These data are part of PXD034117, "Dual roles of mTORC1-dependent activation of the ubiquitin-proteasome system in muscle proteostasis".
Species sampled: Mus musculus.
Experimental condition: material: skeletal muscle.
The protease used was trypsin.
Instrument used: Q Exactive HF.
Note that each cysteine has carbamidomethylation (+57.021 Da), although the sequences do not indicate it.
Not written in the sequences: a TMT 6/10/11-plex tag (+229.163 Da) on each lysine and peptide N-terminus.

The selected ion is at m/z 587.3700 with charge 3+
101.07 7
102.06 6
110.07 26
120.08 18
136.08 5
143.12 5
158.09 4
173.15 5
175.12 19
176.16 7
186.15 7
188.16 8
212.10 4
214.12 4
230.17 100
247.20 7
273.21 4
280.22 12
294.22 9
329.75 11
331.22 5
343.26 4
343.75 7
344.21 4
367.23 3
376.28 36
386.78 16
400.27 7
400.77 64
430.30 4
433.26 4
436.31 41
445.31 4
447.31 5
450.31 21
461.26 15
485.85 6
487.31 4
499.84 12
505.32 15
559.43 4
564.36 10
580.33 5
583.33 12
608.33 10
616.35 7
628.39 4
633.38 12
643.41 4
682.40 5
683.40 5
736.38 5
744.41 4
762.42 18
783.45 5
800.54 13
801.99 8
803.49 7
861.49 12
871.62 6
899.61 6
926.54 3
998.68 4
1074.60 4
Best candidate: KVNVVEQEK (confidence 99%)
PTMs: only the fixed ones
Molecular formula: C70[13C]12H141N16[15N]3O22
Calculated mass: 1759.0812 Da
Neutral mass: 1759.088 Da
Interpreted peaks: 101.07: imm(Q) | 102.06: imm(E) | 230.17: intact tag | 294.22: b1^2+ | 343.75: b2^2+ | 376.28: y1 | 400.77: b3^2+ | 450.31: b4^2+ | 487.31: y2-H2O | 499.84: b5^2+ | 505.32: y2 | 559.43: a1 | 564.36: b6^2+ | 616.35: y3-NH3 | 628.39: b7^2+ | 633.38: y3 | 744.41: y4-H2O | 762.42: y4 | 800.54: b3 | 861.49: y5 | 871.62: a4 | 899.61: b4 | 998.68: b5 | 1074.60: y7